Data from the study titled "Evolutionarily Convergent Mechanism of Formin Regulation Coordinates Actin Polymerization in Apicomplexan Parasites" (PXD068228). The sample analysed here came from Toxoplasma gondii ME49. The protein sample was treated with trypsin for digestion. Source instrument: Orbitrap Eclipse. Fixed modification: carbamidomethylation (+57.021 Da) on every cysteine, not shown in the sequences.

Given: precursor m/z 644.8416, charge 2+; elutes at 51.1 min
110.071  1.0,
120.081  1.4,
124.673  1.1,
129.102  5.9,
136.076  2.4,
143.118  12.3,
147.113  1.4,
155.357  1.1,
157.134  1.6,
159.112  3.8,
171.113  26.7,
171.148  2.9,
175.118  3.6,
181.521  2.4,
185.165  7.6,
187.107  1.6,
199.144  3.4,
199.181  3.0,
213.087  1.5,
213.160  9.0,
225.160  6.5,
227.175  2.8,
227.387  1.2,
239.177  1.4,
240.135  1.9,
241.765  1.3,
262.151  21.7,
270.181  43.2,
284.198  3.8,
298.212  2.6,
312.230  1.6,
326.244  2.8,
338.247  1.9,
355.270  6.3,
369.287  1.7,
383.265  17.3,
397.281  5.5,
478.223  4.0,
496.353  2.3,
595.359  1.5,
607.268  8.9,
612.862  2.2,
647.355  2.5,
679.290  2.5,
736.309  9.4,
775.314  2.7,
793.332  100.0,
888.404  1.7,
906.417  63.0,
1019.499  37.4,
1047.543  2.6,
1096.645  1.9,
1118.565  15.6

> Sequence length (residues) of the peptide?
12 residues long.

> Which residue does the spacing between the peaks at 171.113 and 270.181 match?
Gap of 99.068 observed, consistent with residue mass 99.068 for valine (V).

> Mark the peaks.
175.12 is y1, 262.15 is y2, 478.22 is y4, 607.27 is y5, 736.31 is y6, 793.33 is y7, 906.42 is y8, 1019.50 is y9, 1118.57 is y10, 171.11 is b2, 270.18 is b3, 383.27 is b4, 496.35 is b5, 775.31 is y7-H2O, 888.40 is y8-H2O, 143.12 is a2, 355.27 is a4, 171.15 is int(VV-CO), 185.17 is int(VL-CO), 199.14 is int(VV), 199.18 is int(LL-CO), 213.16 is int(VL), 227.18 is int(LL), 284.20 is int(LLG), 312.23 is int(VVL), 326.24 is int(VLL)

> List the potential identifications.
AVVLLGEETDSR (prob. 99%)

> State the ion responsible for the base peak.
m/z 793.332: y7, the last 7 residues (GEETDSR), charge 1+.

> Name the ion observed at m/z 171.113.
For m/z 171.113, the assignment is b2: the first 2 residues (AV), charge 1+.